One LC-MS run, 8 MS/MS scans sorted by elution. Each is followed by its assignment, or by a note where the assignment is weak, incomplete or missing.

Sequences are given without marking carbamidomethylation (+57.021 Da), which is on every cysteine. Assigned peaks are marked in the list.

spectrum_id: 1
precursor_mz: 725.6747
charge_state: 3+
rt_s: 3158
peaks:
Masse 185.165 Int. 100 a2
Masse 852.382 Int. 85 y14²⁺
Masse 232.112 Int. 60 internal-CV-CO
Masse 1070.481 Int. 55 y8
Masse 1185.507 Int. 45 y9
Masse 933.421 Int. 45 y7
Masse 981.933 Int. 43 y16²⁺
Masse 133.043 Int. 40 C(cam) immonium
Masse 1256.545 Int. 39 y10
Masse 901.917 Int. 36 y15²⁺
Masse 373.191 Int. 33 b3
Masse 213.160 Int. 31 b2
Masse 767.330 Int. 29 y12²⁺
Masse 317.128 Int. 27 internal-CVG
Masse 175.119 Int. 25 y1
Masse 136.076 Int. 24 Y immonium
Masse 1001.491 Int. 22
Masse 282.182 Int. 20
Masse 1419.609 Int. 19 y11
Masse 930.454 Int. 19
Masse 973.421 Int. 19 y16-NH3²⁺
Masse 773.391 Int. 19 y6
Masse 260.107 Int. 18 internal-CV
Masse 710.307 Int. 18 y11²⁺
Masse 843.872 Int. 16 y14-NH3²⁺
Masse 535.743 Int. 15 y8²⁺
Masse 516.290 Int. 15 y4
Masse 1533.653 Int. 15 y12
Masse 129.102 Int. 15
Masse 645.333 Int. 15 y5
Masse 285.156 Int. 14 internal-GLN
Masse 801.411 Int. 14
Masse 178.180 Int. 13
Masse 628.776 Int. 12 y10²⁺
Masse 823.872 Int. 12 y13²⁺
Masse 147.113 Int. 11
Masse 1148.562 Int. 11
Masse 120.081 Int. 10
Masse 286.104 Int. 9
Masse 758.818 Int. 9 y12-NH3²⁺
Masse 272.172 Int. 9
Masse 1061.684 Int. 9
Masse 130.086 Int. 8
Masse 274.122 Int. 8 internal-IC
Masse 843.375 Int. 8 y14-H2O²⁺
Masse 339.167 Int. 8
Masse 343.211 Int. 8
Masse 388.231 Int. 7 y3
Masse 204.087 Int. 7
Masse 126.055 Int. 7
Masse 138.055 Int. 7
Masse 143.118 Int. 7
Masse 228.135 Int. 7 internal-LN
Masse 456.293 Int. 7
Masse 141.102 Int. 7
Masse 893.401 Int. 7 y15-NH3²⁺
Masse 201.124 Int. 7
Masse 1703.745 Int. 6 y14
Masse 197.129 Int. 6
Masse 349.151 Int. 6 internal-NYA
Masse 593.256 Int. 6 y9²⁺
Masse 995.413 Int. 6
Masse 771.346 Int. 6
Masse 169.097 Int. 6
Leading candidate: VICVGLNYADHCQEQNVR
How sure: near certain
Calculated mass: 2173.9997 Da
Matched intensity: 79%
Measured neutral mass: 2174.002 Da
Order not fixed by the main ion series: V1-I2, N16-V17

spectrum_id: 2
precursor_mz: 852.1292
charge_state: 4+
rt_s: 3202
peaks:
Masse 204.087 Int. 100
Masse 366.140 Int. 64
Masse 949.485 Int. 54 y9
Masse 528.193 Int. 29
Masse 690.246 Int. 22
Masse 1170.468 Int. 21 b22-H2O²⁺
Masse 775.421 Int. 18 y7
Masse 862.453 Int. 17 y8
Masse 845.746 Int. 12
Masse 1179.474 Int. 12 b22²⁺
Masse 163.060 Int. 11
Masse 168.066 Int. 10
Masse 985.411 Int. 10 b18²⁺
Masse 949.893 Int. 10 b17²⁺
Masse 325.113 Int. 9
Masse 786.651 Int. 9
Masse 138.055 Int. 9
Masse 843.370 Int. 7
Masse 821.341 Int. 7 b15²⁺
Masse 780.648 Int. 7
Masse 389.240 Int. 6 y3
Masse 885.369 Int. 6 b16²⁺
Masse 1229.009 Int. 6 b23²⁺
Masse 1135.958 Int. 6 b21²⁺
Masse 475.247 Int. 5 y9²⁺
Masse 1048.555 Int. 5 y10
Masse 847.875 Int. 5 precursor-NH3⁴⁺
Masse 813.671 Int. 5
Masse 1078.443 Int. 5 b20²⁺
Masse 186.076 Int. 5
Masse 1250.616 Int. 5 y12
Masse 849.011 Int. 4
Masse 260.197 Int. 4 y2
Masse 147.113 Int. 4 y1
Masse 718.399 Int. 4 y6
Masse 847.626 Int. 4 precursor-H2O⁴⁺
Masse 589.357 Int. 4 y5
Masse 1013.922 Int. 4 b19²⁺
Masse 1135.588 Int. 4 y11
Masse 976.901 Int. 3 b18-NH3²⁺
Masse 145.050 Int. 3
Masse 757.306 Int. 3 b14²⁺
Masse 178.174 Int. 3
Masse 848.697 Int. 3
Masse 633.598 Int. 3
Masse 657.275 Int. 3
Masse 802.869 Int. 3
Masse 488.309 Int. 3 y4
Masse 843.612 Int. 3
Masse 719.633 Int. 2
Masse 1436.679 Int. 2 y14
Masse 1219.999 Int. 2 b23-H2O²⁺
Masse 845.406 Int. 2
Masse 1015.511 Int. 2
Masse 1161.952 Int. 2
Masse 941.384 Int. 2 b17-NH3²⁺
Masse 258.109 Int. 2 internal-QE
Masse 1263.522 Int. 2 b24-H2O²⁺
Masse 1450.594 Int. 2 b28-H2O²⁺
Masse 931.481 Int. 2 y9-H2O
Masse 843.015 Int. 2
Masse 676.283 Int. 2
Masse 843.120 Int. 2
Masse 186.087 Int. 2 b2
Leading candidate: GQDNQDSSHQESSLQQEAGEDSVSSGETVELK
How sure: near certain
Calculated mass: 3404.4724 Da
Matched intensity: 43%
Measured neutral mass: 3404.488 Da
Order not fixed by the main ion series: G1-Q2, D3-L14

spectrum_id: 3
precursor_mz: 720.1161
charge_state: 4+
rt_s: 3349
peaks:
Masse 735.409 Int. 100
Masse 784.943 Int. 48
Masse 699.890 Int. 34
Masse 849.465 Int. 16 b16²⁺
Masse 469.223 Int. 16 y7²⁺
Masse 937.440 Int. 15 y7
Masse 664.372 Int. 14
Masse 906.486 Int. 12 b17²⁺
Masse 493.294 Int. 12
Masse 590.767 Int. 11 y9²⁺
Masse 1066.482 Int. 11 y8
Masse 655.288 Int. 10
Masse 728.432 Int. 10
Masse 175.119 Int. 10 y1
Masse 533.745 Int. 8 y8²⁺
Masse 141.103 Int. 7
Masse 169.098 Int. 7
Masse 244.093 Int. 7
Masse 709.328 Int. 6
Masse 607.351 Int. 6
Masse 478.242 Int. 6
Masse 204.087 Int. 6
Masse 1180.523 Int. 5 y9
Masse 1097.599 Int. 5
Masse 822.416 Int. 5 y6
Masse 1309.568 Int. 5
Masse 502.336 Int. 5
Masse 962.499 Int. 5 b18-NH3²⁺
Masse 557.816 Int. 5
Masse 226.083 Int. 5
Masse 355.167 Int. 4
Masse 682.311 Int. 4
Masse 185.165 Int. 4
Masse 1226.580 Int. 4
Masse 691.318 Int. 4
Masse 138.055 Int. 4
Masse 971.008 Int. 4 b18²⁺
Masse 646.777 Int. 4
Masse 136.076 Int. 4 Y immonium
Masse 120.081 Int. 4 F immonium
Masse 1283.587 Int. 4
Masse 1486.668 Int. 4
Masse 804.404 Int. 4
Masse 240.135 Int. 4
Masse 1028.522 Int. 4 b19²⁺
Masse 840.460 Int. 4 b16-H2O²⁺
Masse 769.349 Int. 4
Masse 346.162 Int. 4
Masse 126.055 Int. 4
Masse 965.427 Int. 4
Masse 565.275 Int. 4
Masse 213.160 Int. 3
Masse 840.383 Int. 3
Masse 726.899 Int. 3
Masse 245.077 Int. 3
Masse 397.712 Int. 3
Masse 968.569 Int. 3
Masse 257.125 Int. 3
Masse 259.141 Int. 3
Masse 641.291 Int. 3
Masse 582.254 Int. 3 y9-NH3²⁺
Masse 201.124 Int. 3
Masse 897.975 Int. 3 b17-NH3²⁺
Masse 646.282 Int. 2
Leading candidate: TPASQPFVLPM[Oxidation]GVISRNEDYPRACR
How sure: toss-up
Measured neutral mass: 2876.435 Da

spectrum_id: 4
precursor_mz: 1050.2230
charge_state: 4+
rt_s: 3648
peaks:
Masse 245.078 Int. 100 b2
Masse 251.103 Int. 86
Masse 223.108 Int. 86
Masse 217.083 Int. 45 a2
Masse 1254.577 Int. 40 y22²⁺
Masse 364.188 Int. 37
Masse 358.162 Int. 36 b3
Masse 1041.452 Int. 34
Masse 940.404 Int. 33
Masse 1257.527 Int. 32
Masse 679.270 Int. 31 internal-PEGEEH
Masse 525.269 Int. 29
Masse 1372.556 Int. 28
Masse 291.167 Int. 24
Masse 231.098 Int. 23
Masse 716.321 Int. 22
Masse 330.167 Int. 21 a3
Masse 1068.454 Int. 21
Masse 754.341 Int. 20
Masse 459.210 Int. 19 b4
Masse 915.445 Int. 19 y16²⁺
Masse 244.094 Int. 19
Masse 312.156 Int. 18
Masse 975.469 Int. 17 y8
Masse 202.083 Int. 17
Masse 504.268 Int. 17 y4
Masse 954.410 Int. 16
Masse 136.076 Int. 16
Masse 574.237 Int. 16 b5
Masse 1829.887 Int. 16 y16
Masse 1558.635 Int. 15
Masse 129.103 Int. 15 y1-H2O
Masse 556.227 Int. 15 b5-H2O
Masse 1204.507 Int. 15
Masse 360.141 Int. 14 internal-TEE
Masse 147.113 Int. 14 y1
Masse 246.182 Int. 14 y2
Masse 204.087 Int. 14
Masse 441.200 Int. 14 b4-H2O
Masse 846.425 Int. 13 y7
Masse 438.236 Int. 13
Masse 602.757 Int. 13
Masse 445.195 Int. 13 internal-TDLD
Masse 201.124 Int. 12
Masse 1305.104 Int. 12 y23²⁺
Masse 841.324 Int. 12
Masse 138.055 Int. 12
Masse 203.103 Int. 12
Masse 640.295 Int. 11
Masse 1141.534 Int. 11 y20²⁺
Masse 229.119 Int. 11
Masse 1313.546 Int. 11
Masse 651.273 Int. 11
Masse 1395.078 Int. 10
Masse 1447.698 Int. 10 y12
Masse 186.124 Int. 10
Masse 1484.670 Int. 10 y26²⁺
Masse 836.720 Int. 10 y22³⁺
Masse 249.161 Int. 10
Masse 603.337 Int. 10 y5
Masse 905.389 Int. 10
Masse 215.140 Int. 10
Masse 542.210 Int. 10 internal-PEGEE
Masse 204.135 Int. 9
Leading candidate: DELTDLDQSNVTEETPEGEEHPVADTENKENEVEEVK
How sure: very likely
Calculated mass: 4196.8517 Da
Matched intensity: 42%
Measured neutral mass: 4196.863 Da
Order not fixed by the main ion series: D1-E2, L6-V11, T12-E14, P16-E17, G18-H21, P22-D25, T26-K29, N31-E32

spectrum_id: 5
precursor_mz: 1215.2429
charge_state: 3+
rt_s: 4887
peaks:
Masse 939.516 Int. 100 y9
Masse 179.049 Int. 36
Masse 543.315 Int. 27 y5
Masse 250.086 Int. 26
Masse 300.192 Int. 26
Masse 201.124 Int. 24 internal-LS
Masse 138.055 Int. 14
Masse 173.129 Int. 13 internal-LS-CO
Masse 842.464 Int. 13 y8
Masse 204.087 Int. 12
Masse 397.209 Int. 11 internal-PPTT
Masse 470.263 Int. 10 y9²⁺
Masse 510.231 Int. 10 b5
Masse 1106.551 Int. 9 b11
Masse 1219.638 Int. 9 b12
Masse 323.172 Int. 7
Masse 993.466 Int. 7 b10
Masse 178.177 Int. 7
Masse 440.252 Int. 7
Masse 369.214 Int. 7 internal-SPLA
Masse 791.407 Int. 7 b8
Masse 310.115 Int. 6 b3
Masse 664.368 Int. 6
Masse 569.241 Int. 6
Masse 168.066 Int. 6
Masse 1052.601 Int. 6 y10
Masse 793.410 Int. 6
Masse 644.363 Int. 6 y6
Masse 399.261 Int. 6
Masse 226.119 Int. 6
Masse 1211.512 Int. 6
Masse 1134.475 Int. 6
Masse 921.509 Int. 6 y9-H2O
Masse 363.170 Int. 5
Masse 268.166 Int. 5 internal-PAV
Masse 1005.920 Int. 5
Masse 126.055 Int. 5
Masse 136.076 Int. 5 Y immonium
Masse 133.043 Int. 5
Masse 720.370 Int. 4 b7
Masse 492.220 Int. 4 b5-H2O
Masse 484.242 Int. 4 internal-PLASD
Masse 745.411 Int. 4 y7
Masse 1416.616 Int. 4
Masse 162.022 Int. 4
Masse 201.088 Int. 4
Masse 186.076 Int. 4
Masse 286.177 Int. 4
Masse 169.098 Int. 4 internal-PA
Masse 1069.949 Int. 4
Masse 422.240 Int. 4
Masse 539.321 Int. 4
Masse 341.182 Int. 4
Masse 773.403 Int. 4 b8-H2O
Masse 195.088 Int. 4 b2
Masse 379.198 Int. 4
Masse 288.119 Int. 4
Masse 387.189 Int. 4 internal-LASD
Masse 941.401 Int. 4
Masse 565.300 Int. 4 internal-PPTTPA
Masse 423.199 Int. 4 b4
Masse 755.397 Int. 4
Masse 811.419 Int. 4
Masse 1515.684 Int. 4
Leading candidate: GHDLSPLASDILTNTSGSMDEGDDYLPPTTPAVEK
How sure: very likely
Calculated mass: 3642.6883 Da
Matched intensity: 55%
Measured neutral mass: 3642.707 Da
Order not fixed by the main ion series: G1-H2, P6-L7, S9-D10, T13-Y25, P31-K35

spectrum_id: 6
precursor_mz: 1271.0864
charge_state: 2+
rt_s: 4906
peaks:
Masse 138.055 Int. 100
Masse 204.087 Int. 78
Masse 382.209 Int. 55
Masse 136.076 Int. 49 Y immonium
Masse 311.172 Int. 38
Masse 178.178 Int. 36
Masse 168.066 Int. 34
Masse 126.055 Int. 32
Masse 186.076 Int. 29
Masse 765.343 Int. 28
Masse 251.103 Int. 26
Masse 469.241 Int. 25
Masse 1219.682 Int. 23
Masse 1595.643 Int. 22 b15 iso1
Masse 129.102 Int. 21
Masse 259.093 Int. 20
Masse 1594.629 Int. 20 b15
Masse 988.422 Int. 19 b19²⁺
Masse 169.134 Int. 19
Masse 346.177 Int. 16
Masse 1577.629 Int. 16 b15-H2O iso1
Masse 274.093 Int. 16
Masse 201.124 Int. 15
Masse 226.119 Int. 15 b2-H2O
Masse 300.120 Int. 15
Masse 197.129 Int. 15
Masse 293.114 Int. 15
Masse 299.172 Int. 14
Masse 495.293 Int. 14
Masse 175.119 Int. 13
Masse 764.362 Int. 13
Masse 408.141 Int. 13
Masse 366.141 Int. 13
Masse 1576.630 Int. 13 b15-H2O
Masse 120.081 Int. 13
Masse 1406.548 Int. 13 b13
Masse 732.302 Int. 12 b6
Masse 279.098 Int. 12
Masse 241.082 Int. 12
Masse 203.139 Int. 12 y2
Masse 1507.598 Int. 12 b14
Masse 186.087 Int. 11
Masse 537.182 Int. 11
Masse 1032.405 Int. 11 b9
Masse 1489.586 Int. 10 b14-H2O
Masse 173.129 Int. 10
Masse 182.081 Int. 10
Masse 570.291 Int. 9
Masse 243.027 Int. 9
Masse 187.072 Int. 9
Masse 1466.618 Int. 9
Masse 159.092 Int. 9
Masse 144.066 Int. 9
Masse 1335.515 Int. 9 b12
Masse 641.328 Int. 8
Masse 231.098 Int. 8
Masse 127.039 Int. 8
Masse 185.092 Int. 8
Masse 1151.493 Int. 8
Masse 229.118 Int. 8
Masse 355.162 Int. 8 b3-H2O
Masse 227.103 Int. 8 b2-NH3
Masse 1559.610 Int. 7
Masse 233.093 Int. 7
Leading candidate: DKEETEGNESSEATSPVNAIYSLA
How sure: very likely
Calculated mass: 2540.1402 Da
Matched intensity: 21%
Measured neutral mass: 2540.158 Da
Order not fixed by the main ion series: D1-E6, G7-E9, S10-E12, P16-A19, I20-S22, L23-A24

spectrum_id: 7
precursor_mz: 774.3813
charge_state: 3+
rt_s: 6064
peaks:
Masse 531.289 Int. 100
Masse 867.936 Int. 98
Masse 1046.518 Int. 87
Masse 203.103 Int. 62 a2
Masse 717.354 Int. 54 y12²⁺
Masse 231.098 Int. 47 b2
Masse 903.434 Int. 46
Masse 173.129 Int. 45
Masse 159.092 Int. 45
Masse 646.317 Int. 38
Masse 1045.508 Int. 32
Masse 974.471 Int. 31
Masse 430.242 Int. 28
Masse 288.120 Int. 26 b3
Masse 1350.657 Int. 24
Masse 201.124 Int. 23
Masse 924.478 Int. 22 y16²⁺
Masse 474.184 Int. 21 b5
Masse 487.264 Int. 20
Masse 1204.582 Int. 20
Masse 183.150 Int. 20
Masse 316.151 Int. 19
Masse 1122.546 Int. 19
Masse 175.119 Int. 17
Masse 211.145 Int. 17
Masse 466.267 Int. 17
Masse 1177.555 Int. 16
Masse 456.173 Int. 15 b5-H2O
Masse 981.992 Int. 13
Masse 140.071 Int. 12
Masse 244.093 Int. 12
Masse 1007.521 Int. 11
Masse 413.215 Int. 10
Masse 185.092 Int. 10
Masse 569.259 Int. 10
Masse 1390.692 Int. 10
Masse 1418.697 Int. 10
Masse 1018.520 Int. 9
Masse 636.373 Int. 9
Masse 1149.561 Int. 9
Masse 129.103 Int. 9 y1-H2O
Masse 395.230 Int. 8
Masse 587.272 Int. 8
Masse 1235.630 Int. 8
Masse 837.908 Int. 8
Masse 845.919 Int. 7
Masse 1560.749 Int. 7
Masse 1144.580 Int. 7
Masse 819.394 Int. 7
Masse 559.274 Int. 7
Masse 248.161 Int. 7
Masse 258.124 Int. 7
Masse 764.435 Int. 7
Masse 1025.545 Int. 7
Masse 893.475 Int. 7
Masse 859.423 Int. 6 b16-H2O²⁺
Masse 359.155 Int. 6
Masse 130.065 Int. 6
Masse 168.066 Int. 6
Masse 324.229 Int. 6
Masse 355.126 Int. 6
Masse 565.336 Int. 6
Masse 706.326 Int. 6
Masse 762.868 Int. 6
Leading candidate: TEGGETLTVKEDQIFSMNPPK
How sure: toss-up
Also possible: TEGGELTTVKEDQIFSMNPPK - long shot
Two adjacent residues could be the other way round.
Measured neutral mass: 2320.122 Da

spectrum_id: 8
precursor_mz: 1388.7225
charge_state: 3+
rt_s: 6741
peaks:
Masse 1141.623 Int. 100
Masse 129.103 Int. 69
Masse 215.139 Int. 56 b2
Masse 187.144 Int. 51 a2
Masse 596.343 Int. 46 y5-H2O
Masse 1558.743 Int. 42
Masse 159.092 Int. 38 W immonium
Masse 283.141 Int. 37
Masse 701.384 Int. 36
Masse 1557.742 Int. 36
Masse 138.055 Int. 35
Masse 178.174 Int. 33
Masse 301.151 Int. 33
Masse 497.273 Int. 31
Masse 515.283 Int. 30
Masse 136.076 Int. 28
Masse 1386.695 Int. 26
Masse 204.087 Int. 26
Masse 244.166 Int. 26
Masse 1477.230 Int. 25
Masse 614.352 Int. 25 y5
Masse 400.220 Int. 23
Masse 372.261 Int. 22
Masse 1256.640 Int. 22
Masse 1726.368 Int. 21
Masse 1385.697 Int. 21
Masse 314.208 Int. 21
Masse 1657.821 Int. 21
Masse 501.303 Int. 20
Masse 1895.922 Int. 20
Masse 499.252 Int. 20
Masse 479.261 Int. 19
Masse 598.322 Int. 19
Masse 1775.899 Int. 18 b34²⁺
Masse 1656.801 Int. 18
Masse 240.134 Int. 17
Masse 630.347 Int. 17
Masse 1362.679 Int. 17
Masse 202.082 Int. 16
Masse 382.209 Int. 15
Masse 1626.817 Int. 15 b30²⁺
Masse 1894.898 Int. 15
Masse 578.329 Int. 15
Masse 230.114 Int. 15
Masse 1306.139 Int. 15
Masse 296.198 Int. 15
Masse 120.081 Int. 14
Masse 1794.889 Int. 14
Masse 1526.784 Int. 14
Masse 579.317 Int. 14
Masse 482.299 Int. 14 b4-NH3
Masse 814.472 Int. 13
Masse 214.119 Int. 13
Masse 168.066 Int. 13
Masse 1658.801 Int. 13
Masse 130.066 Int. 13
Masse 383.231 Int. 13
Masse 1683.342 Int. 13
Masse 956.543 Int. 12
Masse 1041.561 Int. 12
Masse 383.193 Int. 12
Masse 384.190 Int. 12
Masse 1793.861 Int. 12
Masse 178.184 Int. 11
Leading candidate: TLKRPTVLEPIPM[Oxidation]EAASSASSTREGQSWQPGAVATLPQR
How sure: toss-up
Measured neutral mass: 4163.146 Da
Likely co-fragmented peptide: TLVNSVVAQEAVTQIVEVGTMVTHVGDENGQAAIAEEKPK, charge 3, m/z 1388.05; its peaks: y2 244.17, b3 314.21, y3 372.26, y4 501.30, b5 515.28, y5 630.35, y6 701.38, y7 814.47, y9 956.54, b10 1041.56, y11 1141.62

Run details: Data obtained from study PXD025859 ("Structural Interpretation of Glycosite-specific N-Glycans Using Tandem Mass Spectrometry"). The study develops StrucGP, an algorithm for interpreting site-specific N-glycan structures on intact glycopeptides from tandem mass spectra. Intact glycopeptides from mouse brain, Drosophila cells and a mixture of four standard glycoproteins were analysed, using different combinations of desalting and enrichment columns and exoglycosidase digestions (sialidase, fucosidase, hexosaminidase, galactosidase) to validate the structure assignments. The sample: organism: Mus musculus; material: brain; treatment: hexosaminidase. Proteolysis was carried out with trypsin. The measurements used Orbitrap Fusion Lumos as the mass spectrometer and HCD for fragmentation.